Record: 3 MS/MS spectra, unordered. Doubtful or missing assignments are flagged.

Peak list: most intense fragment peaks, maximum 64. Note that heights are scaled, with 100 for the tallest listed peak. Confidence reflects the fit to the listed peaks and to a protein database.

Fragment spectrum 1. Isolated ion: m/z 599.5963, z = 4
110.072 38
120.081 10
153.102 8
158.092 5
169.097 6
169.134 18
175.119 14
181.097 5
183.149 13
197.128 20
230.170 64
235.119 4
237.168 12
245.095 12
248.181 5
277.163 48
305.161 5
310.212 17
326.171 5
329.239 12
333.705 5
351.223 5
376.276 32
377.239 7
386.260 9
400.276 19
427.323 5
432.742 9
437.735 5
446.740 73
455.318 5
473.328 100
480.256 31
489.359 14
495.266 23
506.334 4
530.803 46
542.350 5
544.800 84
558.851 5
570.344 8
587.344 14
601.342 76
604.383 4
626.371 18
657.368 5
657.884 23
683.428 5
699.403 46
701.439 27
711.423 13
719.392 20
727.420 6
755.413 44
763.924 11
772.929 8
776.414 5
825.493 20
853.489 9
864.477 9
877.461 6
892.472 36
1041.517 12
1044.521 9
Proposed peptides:
1. (tmt)-VAPEEHPVLLTEAPLN(-nh3)PK(tmt) (moderate, 75%)
2. another sequence or form (very weak, 25%)
Marked peaks: 110.072 -> H immonium, 169.097 -> internal AP, 169.134 -> internal PV-CO, 197.128 -> internal PV, 230.170 -> whole tag, 235.119 -> internal HP, 237.168 -> y2++, 277.163 -> y3-NH3++, 310.212 -> internal PVL, 329.239 -> b1+, 333.705 -> y4-NH3++, 376.276 -> y1+, 400.276 -> b2+, 437.735 -> b6-H2O++, 446.740 -> b6++, 455.318 -> y2-H2O+, 473.328 -> y2+, 495.266 -> b7++, 544.800 -> b8++, 570.344 -> y3+, 601.342 -> b9++, 626.371 -> b4+, 657.884 -> b10++, 683.428 -> y4+, 699.403 -> b11-H2O++, 727.420 -> a5+, 755.413 -> b5+, 763.924 -> b12-H2O++, 772.929 -> b12++, 864.477 -> a6+, 892.472 -> b6+

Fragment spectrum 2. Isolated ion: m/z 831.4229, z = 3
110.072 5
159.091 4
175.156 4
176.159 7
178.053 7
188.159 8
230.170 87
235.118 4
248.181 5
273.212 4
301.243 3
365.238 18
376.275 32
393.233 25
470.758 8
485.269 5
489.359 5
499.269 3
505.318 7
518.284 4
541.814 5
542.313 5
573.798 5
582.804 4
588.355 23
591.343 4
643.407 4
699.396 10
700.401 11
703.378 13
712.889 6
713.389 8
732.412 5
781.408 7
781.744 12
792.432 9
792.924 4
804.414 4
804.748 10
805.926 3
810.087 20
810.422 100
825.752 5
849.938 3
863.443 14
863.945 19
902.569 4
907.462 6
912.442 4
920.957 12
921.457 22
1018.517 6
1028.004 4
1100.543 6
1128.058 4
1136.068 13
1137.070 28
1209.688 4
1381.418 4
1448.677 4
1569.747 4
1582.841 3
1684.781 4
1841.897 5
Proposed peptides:
1. (tmt)-YPIEH(cam)GIITNWDDM(ox)EK(tmt) (moderate, 70%)
2. another sequence or form (very weak, 30%)
Marked peaks: 110.072 -> H immonium, 159.091 -> W immonium, 230.170 -> whole tag, 365.238 -> a1+, 376.275 -> y1+, 393.233 -> b1+, 505.318 -> y2+, 588.355 -> y3-CH4SO+, 703.378 -> y4-CH4SO+, 712.889 -> b10++, 713.389 -> b10++ isotope, 732.412 -> b4+, 805.926 -> b11++, 810.087 -> precursor-CH4SO+++, 825.752 -> precursor-NH3+++, 863.443 -> b12++, 863.945 -> b12++ isotope, 912.442 -> b13-NH3++, 920.957 -> b13++, 921.457 -> b13++ isotope, 1209.688 -> b8+

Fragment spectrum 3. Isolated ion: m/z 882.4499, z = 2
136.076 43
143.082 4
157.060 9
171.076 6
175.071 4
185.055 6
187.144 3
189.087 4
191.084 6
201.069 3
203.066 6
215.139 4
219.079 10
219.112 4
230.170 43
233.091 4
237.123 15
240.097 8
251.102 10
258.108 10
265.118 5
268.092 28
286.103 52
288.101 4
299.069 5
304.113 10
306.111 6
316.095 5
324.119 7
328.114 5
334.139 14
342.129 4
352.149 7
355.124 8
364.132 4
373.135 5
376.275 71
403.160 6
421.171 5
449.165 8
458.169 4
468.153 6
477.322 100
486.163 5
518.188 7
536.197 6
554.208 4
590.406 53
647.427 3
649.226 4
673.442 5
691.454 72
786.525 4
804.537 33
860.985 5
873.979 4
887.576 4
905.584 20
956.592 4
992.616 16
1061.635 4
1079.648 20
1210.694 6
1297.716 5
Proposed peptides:
1. DSTYSMSSTLTLTK(tmt) (very strong, 99%)
Formula: C72[13C]4H127N16[15N]O28S | Precursor mass error: -0.5 ppm | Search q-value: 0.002
Marked peaks: 136.076 -> Y immonium, 171.076 -> internal ST-H2O, 175.071 -> a2+, 185.055 -> b2-H2O+, 187.144 -> internal TL-CO, 189.087 -> internal ST, 191.084 -> internal SM-CO, 201.069 -> internal SM-H2O, 203.066 -> b2+, 215.139 -> internal TL, 219.079 -> internal SM, 230.170 -> whole tag, 233.091 -> internal YS-H2O, 237.123 -> internal TY-CO, 251.102 -> internal YS, 265.118 -> internal TY, 286.103 -> b3-H2O+, 288.101 -> internal SMS-H2O, 304.113 -> b3+, 306.111 -> internal SMS, 334.139 -> internal STY-H2O, 352.149 -> internal STY, 376.275 -> y1+, 449.165 -> b4-H2O+, 477.322 -> y2+, 536.197 -> b5-H2O+, 554.208 -> b5+, 590.406 -> y3+, 673.442 -> y4-H2O+, 691.454 -> y4+, 786.525 -> y5-H2O+, 804.537 -> y5+, 887.576 -> y6-H2O+, 905.584 -> y6+, 992.616 -> y7+, 1061.635 -> y8-H2O+, 1079.648 -> y8+, 1210.694 -> y9+, 1297.716 -> y10+

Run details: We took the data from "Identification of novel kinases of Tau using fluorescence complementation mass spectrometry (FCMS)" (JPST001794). The sample under study is from Homo sapiens. The study looks for new protein kinases that phosphorylate Tau, using fluorescence complementation mass spectrometry (FCMS) with Tau and kinase fluorescent fragment libraries. Candidate kinases were then tested by in vitro phosphorylation of Tau, with LC-MS/MS used to map the phosphosites. Sample details: treatment: in vitro phosphorylation by ZAP70. Digestion of the proteins employed trypsin.